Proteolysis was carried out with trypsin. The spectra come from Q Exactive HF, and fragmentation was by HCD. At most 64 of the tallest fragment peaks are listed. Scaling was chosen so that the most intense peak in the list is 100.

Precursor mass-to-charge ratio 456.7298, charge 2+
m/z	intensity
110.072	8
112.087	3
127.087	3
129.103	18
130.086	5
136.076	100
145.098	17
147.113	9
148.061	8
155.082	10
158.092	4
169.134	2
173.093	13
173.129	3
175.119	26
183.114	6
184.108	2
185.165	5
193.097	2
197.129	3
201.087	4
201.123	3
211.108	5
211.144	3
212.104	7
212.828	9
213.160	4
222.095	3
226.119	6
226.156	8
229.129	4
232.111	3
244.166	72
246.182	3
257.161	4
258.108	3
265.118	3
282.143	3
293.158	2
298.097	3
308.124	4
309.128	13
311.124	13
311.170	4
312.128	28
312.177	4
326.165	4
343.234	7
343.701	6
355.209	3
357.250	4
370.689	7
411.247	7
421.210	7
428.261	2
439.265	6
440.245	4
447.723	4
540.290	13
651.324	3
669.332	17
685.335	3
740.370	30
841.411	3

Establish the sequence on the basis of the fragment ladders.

The neutral mass of the precursor (m/z 456.7298, 2+) is 911.445 Da.

Here is the y series, read from the C-terminus and starting from water plus a proton (19.018):
y1 175.119: +156.101 = R
y2 312.177: +137.058 = H
y3 411.247: +99.070 = V
y4 540.290: +129.043 = E
y5 669.332: +129.042 = E
y6 740.370: +71.038 = A
y7 841.411: +101.041 = T
Difference between MH+ and the last y ion: 71.04 = A

Spectrum assigned to ATAEEVHR (calc. 911.446 Da).

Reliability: 99%
Fragment matches: 740.37 y6 | 175.12 y1 | 669.33 y5 | 145.10 a2 | 540.29 y4 | 173.09 b2 | 155.08 b2-H2O | 110.07 imm H | 411.25 y3 | 370.69 y6^2 | 421.21 y7^2 | 226.12 b3-H2O | 312.18 y2 | 326.17 y5-H2O^2 | 447.72 p-H2O^2 | 158.09 y1-NH3 | 651.32 y5-H2O | 112.09 imm R-NH3 | 841.41 y7